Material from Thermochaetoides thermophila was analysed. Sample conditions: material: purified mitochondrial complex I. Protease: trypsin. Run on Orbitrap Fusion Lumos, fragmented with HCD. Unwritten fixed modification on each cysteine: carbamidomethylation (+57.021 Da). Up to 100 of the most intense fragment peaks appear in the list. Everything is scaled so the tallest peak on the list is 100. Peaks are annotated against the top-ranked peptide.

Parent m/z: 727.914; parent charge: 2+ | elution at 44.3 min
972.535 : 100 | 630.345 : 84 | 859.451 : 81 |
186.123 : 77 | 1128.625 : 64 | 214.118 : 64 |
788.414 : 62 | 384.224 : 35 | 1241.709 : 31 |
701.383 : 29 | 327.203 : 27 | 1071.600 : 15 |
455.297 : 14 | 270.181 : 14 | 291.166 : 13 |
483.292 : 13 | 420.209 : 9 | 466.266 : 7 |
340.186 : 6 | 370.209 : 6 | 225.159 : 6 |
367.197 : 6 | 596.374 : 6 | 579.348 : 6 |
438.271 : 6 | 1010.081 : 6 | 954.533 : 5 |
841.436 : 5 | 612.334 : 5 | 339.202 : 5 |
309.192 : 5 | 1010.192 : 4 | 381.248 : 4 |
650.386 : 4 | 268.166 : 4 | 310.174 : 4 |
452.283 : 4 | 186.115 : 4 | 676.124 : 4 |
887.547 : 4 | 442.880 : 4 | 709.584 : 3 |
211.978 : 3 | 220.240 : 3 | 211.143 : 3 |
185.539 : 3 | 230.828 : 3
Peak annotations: 291.166 y(3)+ +GSK, 420.209 y(4)+ +E, 630.345 y(6)+ +PL, 701.383 y(7)+ +A, 788.414 y(8)+ +S, 859.451 y(9)+ +A, 972.535 y(10)+ +L, 1071.600 y(11)+ +V, 1128.625 y(12)+ +G, 1241.709 y(13)+ +L, 214.118 b(2)+ +NV, 327.203 b(3)+ +L, 384.224 b(4)+ +G, 483.292 b(5)+ +V, 596.374 b(6)+ +L, 612.334 y(6)-H2O+, 841.436 y(9)-H2O+, 954.533 y(10)-H2O+, 309.192 b(3)-H2O+, 310.174 b(3)-NH3+, 367.197 b(4)-NH3+, 466.266 b(5)-NH3+, 579.348 b(6)-NH3+, 650.386 b(7)-NH3+, 186.123 a(2)+, 455.297 a(5)+, 211.143 internal PL, 270.181 internal VLG, 340.186 internal PLE
Best candidate: NVLGVLASAPLEGSK
How sure: 99%
PTMs: none | Formula: C64H111N17O21 | Bonds covered: 10 of 14 | Protein: Putative phosphoinositide binding protein (CTHT_0051170, G0SDB4) | Precursor neutral mass: 1453.813 Da